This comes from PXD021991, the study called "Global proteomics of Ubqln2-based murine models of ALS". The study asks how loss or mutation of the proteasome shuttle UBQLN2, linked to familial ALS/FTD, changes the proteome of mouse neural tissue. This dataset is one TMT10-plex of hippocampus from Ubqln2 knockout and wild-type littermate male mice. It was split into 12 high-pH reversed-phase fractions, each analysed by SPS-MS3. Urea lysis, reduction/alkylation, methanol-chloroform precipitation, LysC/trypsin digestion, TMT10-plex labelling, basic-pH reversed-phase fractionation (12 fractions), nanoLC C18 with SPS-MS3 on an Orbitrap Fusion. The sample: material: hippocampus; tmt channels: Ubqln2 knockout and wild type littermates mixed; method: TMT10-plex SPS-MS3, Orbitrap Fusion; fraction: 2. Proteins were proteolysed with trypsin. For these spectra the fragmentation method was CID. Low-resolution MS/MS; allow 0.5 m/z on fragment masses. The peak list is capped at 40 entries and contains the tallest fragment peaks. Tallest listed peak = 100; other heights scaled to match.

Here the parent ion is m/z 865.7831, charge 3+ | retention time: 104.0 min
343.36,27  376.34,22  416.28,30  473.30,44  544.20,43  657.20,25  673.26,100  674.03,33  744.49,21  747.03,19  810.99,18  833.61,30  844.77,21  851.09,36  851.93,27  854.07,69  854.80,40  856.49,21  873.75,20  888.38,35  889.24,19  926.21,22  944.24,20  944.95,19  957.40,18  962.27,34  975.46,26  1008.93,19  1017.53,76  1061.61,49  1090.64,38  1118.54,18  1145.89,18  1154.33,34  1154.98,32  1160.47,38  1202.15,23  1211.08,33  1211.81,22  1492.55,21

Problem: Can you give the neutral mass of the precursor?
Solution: 2594.327 Da. Working: subtract the proton mass 1.00728 from the m/z, then multiply by 3.

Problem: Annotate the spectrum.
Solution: y5 at 544.20, y6 at 657.20, y7 at 744.49, y9 at 888.38, y10 at 975.46, b1 at 343.36, b6 at 962.27, b7 at 1061.61, b8 at 1160.47, b11 at 1492.55, b11²⁺ at 747.03, b12²⁺ at 810.99, b13²⁺ at 854.07, b15²⁺ at 926.21, b18²⁺ at 1090.64, b20²⁺ at 1154.33, b21²⁺ at 1211.08, y10-H2O at 957.40, b6-H2O at 944.24, b14-H2O²⁺ at 873.75, b17-H2O²⁺ at 1017.53, b21-H2O²⁺ at 1202.15, y4 or y8²⁺ at 416.28, y9 isotope at 889.24

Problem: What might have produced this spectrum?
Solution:
  (tmt)-IQTQM(ox)DVVNAFQSGSSIQGALR, probability 0.99

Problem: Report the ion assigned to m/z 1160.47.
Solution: m/z 1160.47 corresponds to b8, i.e. the first 8 residues (IQTQMDVV), charge 1+.

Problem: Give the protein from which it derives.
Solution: Isoform D of Plasma membrane calcium-transporting ATPase 1 (ATP2B1, P20020-1, Homo sapiens), residues 1114 to 1135 (shared; other genes: 4).